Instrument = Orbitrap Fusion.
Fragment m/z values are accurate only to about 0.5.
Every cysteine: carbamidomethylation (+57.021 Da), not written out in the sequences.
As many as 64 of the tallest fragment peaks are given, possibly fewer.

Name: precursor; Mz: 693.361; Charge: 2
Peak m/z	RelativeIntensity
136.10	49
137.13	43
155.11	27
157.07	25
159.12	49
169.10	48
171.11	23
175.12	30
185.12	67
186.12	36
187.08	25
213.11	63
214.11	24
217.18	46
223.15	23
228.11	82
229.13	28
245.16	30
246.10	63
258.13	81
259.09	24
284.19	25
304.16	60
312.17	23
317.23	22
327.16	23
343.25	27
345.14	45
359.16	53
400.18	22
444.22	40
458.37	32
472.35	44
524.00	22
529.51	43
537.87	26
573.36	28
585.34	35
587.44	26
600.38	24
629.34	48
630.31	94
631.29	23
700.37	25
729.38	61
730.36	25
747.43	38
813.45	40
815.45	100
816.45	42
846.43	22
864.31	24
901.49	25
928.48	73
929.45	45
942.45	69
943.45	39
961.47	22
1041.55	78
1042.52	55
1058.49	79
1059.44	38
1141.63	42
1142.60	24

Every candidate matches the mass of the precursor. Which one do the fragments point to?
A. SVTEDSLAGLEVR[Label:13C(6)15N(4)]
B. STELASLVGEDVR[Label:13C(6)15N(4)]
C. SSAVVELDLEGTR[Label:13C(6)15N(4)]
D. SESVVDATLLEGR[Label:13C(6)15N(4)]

SSAVVELDLEGTR[Label:13C(6)15N(4)], option C.

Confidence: 99%
Annotation: b(2)-H2O 157.07, b(2) 175.12, y(1) 185.12, b(3)-H2O 228.11, b(3) 246.10, a(4) 317.23, b(4)-H2O 327.16, y(3) 343.25, b(4) 345.14, b(5) 444.22, y(4) 472.35, b(6) 573.36, y(5) 585.34, y(6) 700.37, y(7) 813.45, y(8) 942.45, y(8) M+1 943.45, y(9) 1041.55, y(9) M+1 1042.52